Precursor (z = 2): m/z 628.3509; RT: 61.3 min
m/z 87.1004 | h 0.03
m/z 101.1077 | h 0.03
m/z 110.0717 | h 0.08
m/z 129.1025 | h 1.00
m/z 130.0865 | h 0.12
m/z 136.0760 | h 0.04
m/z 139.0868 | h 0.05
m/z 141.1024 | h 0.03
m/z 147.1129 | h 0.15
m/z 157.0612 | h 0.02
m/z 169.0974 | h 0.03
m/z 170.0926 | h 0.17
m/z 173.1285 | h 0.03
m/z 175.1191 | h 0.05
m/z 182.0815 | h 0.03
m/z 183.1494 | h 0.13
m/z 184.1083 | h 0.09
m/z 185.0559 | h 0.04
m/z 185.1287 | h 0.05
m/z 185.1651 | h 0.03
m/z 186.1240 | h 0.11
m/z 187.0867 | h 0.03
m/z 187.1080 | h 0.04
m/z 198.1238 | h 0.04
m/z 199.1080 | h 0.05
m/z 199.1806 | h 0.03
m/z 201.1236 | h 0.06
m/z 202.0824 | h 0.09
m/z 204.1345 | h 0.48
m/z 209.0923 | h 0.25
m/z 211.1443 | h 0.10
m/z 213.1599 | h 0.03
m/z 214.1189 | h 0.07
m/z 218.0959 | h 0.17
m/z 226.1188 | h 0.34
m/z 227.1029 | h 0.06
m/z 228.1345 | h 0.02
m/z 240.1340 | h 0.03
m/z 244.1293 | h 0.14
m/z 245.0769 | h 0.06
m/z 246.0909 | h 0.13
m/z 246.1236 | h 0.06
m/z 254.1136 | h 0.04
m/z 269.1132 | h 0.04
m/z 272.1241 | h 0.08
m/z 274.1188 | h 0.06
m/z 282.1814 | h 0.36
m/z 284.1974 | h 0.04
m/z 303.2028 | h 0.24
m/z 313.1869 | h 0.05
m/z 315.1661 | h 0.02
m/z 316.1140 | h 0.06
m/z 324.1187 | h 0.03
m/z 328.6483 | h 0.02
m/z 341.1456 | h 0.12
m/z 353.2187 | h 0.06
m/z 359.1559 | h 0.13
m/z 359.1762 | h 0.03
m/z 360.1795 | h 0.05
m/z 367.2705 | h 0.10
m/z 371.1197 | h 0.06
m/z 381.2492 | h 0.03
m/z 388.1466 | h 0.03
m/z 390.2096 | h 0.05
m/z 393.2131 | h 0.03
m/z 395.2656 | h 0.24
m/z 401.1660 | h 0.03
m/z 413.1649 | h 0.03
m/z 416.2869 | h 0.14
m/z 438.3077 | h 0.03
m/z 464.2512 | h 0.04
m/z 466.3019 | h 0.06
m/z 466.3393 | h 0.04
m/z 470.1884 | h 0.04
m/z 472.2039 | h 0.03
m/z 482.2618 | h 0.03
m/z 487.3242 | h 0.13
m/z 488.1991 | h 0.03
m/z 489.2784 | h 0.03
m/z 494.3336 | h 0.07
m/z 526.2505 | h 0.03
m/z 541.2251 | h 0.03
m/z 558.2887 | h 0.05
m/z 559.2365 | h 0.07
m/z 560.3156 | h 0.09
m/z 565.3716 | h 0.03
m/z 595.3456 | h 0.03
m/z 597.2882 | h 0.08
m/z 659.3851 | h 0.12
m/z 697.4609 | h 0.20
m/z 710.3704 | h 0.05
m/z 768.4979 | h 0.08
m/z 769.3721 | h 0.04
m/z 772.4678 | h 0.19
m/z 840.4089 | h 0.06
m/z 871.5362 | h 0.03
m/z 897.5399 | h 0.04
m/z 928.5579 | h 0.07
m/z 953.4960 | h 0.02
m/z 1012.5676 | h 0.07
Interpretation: DKDEAPIALVGK, probability 0.99
Modifications: none | Formula: C55H94N14O19 | Monoisotopic mass: 1254.6820 Da | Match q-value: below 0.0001 | Precursor neutral mass: 1254.687 Da | Stretches of unproven order: D1-K2
Explained peaks: 129.10 -> y1-H2O, 204.13 -> y2, 282.18 -> internal-API, 226.12 -> b2-H2O, 303.20 -> y3, 395.27 -> internal-PIAL, 697.46 -> y7, 147.11 -> y1, 244.13 -> b2, 416.29 -> y4, 359.16 -> b3, 487.32 -> y5, 130.09 -> y1-NH3, 341.15 -> b3-H2O, 186.12 -> y2-H2O, 768.50 -> y8, 494.33 -> internal-PIALV, 1012.57 -> y10, 559.24 -> b5, 316.11 -> internal-DEA, 840.41 -> b8, 227.10 -> b2-NH3, 353.22 -> internal-APIA, 187.11 -> y2-NH3, 470.19 -> b4-H2O, 769.37 -> b7, 897.54 -> y9, 284.20 -> internal-ALV, 488.20 -> b4, 413.16 -> internal-DEAP, 541.23 -> b5-H2O, 101.11 -> imm. K, 328.65 -> b6²⁺, 953.50 -> b9

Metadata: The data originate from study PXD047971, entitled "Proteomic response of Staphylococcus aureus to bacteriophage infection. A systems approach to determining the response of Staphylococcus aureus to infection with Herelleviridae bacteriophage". Biological source: Staphylococcus aureus. Sample details: strain: SA191REV (sequence type 239); material: cells; medium: LB. The protein sample was treated with trypsin for digestion. The mass spectrometer was Q Exactive HF.